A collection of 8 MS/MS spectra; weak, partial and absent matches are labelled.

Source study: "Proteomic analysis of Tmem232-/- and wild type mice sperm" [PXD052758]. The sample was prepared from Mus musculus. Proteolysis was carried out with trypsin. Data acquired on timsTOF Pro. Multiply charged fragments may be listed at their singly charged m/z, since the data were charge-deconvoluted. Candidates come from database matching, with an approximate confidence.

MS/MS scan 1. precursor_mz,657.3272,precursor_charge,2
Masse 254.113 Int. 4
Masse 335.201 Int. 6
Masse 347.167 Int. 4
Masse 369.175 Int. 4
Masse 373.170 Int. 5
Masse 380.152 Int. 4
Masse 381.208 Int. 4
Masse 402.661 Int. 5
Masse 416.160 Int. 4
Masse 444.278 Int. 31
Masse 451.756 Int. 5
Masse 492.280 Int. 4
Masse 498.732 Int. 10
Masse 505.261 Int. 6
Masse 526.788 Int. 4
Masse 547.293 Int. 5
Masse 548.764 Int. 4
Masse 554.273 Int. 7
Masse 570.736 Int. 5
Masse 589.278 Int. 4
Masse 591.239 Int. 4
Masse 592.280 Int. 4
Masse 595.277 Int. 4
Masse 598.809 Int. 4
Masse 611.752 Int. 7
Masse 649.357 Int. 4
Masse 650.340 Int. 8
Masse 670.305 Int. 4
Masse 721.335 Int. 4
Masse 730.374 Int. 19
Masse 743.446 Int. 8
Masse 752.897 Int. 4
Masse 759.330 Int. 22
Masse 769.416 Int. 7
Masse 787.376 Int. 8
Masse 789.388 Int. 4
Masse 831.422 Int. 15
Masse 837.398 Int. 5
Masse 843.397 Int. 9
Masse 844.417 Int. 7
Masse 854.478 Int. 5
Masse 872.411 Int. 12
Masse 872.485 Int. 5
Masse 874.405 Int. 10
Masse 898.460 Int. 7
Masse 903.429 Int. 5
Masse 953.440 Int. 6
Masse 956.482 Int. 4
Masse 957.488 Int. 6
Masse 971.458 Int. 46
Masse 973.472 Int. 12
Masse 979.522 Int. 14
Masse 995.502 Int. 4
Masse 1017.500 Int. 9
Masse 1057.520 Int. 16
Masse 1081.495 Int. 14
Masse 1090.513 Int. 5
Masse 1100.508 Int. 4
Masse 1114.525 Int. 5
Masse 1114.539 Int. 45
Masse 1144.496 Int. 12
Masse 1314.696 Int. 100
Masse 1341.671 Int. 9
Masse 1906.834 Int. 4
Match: not identified

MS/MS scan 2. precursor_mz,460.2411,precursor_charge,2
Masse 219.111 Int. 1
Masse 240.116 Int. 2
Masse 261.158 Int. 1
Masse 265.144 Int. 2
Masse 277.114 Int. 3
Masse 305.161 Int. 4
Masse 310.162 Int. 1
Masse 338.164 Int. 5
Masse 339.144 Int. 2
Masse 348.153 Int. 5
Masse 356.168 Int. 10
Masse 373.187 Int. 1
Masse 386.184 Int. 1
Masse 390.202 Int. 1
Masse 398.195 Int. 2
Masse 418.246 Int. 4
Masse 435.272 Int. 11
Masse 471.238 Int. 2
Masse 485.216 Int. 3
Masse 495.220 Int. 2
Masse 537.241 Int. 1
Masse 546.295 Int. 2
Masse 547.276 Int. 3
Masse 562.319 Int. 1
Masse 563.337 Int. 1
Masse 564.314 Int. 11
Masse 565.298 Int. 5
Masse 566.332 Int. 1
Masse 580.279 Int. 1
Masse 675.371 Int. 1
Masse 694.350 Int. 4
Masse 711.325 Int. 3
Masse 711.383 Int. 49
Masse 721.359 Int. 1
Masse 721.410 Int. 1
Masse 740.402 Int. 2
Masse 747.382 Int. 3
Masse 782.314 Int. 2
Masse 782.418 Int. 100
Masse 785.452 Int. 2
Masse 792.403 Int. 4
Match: HAFEIFR
Match confidence: probable
Cleavages seen: 5 of 6
Peak assignments: y3+ (435.272); y4+ (564.314); y5+ (711.383); y6+ (782.418); b3+ (356.168); b4+ (485.216); b6++ (373.187); y2-NH3+ (305.161); y3-NH3+ (418.246); y5-NH3+ (694.350); b3-H2O+ (338.164); IF internal (261.158); AFE internal (348.153); FEI internal (390.202)

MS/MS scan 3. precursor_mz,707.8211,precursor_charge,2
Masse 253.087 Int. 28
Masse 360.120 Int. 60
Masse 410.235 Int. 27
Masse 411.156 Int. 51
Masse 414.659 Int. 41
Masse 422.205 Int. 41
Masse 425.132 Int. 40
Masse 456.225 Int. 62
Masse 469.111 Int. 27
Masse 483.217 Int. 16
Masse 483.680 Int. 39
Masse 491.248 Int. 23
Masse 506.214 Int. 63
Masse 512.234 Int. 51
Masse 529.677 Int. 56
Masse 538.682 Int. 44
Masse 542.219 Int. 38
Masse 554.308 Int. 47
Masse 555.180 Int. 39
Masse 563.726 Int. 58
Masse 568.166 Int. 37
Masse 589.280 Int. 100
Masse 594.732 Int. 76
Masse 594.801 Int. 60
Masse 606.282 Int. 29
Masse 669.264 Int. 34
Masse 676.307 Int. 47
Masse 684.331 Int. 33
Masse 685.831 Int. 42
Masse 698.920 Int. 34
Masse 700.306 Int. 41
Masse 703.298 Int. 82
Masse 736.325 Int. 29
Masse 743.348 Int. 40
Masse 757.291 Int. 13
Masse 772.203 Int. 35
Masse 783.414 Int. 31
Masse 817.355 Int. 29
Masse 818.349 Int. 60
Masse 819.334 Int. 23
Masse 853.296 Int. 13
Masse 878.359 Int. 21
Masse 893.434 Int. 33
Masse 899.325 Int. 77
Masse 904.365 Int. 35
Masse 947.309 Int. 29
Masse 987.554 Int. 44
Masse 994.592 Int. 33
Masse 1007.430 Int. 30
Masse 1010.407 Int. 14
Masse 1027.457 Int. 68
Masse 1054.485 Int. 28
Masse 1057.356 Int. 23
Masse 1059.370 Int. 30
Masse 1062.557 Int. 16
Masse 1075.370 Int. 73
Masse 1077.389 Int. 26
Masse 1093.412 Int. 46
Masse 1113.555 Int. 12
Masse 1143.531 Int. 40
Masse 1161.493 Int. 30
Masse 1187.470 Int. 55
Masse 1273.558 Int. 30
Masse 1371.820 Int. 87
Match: not identified

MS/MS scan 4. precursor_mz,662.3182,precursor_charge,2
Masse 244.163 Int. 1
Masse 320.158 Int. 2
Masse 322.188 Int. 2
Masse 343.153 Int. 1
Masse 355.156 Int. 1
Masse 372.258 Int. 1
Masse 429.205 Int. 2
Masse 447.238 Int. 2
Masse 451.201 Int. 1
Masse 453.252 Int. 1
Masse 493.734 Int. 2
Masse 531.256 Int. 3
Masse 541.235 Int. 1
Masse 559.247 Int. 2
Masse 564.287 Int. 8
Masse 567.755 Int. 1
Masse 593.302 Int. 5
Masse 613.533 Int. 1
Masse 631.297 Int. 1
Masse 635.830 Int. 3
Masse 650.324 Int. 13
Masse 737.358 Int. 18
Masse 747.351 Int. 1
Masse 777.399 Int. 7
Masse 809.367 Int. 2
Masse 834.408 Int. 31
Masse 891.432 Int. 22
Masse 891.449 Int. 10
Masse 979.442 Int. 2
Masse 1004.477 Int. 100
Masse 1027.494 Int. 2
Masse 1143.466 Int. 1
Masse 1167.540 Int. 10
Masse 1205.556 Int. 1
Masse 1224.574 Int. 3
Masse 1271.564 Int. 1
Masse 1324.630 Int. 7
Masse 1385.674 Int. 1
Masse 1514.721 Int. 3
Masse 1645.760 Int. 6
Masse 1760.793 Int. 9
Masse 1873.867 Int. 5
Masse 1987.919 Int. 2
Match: no peptide assigned

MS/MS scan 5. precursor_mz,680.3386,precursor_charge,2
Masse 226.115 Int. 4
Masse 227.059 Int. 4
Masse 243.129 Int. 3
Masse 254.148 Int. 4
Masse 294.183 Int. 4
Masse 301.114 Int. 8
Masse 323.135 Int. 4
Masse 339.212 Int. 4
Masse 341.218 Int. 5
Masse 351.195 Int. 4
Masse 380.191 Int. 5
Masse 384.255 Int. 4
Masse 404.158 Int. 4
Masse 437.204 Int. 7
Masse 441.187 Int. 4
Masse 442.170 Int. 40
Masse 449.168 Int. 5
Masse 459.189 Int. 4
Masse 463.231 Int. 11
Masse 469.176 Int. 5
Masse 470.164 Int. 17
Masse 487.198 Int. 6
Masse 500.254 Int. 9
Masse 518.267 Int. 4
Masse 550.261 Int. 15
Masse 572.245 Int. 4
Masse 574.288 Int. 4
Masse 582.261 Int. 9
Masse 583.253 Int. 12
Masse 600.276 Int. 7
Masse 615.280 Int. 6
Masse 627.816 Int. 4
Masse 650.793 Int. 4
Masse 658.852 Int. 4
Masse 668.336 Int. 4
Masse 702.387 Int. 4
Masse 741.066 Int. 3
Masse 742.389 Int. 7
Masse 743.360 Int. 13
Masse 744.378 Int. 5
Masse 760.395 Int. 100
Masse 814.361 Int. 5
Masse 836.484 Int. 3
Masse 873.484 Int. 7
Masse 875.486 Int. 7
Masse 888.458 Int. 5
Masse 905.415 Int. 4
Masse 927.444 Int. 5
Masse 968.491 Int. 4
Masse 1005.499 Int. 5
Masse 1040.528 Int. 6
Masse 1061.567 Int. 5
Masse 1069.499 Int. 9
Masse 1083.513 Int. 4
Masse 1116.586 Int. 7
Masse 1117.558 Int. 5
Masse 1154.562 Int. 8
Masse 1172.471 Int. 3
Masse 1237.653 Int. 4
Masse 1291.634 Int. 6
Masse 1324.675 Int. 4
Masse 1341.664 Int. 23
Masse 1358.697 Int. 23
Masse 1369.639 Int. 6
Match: unidentified

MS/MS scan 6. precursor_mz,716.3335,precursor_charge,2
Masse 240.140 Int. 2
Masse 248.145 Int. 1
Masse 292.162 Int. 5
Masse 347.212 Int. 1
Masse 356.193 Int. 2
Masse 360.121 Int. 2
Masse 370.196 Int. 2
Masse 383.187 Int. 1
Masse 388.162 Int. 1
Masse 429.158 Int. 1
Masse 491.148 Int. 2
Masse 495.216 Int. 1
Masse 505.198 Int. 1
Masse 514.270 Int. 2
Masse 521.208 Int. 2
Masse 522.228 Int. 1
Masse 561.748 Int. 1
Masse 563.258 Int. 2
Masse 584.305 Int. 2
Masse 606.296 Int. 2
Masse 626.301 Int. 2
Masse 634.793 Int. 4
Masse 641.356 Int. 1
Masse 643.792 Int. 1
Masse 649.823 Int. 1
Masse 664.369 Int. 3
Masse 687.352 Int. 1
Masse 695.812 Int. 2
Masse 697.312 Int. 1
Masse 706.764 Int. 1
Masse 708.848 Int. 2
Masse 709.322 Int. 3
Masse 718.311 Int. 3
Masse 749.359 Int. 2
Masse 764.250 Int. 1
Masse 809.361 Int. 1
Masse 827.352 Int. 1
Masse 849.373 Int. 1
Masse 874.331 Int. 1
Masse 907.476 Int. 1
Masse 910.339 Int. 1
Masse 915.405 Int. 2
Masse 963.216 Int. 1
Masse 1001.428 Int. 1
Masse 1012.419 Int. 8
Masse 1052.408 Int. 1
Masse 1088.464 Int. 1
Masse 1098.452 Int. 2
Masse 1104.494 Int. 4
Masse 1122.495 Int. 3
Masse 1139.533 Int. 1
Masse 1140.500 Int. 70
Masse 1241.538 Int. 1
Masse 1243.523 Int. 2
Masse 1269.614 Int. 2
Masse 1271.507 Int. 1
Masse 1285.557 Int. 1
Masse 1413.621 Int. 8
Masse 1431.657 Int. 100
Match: unassigned

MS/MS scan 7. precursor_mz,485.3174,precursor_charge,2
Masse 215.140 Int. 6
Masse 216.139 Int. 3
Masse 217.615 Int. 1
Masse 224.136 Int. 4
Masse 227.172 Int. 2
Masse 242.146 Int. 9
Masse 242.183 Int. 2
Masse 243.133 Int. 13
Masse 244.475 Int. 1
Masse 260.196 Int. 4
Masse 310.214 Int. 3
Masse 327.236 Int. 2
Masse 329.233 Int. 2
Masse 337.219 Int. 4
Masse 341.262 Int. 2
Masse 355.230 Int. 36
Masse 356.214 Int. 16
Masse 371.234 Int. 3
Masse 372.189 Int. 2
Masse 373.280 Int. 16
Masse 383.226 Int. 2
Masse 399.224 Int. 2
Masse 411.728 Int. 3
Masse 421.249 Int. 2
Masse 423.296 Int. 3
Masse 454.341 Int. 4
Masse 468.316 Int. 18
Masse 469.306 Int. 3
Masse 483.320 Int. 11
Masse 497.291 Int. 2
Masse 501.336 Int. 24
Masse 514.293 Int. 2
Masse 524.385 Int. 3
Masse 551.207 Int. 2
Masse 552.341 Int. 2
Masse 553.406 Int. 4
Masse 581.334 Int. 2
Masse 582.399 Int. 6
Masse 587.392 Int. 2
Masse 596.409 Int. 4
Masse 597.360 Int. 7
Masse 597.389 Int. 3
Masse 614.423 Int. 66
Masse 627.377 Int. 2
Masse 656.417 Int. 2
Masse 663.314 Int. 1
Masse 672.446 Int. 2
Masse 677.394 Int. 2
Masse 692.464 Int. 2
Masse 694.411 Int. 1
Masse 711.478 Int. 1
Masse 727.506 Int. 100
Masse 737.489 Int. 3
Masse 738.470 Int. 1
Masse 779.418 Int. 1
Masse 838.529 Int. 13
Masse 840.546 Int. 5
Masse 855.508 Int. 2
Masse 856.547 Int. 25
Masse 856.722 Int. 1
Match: LEILQIIK
Match confidence: uncertain
Lower-ranked matches: LEILQLLK - uncertain
These differ only by I and L, which have the same mass.
Peak assignments under the best match: y2+ (260.196); y3+ (373.280); y4+ (501.336); y5+ (614.423); y6+ (727.506); y7+ (856.547); b2+ (243.133); b3+ (356.214); b4+ (469.306); b5+ (597.360); y5-NH3+ (597.389); y7-H2O+ (838.529); a2+ (215.140); ILQ internal (355.230); ILQI internal (468.316)

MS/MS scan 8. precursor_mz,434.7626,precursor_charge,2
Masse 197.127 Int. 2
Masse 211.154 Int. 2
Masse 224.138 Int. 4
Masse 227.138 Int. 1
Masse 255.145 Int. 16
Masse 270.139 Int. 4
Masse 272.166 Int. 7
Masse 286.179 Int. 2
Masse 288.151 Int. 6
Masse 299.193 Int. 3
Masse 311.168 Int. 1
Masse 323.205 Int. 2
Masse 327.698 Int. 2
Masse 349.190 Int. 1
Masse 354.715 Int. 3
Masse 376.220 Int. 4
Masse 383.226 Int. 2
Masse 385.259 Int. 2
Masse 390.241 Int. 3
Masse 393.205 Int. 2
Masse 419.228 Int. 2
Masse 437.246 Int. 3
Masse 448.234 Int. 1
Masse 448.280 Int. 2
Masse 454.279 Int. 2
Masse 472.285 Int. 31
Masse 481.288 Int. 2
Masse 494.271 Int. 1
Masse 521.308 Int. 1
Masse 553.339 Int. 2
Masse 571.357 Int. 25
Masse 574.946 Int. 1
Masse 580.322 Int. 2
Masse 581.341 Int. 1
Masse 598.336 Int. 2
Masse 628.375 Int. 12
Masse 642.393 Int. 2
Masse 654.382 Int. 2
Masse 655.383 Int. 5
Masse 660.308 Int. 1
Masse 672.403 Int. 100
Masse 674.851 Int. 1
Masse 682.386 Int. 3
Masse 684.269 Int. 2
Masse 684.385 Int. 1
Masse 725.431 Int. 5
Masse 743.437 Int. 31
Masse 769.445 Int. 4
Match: unknown